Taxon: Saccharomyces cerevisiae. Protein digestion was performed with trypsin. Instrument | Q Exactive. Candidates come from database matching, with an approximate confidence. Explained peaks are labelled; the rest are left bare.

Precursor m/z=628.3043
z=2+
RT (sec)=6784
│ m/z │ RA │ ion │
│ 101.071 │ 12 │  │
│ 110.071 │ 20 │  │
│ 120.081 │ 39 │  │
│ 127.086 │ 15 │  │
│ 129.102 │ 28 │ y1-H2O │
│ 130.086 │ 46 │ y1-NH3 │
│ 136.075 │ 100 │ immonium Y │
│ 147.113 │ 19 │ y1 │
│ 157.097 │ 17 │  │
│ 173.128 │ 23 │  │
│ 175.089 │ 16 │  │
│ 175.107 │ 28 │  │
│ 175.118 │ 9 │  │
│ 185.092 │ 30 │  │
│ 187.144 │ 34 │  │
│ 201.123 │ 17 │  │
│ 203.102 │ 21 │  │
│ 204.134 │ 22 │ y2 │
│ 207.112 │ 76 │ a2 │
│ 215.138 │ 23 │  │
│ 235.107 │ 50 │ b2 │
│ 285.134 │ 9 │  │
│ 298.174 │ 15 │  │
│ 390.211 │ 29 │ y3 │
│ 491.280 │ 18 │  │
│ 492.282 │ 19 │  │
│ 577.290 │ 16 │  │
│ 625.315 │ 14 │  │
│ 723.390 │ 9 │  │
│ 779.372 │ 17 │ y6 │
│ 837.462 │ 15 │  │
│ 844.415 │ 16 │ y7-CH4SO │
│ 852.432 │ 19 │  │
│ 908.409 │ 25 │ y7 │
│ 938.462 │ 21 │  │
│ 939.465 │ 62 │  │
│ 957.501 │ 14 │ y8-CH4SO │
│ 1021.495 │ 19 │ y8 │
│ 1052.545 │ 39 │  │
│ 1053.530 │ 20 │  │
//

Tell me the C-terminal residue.
Lysine, K.

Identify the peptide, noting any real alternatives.
- AYLEM[Oxidation]LEWGK (confidence 0.99)

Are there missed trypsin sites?
Count: 0.

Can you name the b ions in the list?
b2.